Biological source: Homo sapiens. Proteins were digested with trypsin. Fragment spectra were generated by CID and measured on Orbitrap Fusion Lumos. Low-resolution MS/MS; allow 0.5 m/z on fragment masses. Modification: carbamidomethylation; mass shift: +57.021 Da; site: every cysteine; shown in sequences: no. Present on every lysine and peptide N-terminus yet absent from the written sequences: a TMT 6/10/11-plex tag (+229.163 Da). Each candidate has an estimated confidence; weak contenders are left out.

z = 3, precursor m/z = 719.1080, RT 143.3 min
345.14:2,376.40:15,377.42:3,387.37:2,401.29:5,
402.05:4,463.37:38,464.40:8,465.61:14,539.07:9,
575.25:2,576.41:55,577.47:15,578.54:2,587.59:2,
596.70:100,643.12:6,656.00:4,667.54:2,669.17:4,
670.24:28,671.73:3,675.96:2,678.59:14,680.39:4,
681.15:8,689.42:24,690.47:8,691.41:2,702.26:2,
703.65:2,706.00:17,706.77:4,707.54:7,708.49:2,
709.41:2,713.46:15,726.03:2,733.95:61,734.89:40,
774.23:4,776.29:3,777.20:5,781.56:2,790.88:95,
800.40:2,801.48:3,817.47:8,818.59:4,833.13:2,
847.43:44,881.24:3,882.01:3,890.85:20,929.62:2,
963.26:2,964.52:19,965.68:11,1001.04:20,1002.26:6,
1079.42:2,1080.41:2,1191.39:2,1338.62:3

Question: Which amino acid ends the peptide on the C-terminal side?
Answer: K, lysine.

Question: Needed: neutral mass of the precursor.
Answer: Mass (neutral) 2154.302 Da, computed as (m/z − 1.00728) × 3.

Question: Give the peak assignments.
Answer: [(376.40, "y1"), (377.42, "y1 M+1"), (401.29, "b3²⁺"), (463.37, "y2"), (464.40, "y2 M+1"), (465.61, "b4²⁺"), (539.07, "b5²⁺"), (576.41, "y3"), (577.47, "y3 M+1"), (596.70, "b6²⁺"), (670.24, "b7²⁺"), (689.42, "y4"), (690.47, "y4 M+1"), (713.46, "parent-H2O³⁺"), (733.95, "b8²⁺"), (790.88, "b9²⁺"), (801.48, "b3"), (817.47, "y5"), (818.59, "y5 M+1"), (847.43, "b10²⁺"), (890.85, "b11²⁺"), (929.62, "b4"), (964.52, "y6"), (965.68, "y6 M+1"), (1338.62, "b7")]

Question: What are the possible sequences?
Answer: KTIQFDFQILSK
Match probability: 99%

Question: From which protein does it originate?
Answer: Integrin alpha-5 (ITGA5, P08648), residues 759 to 770.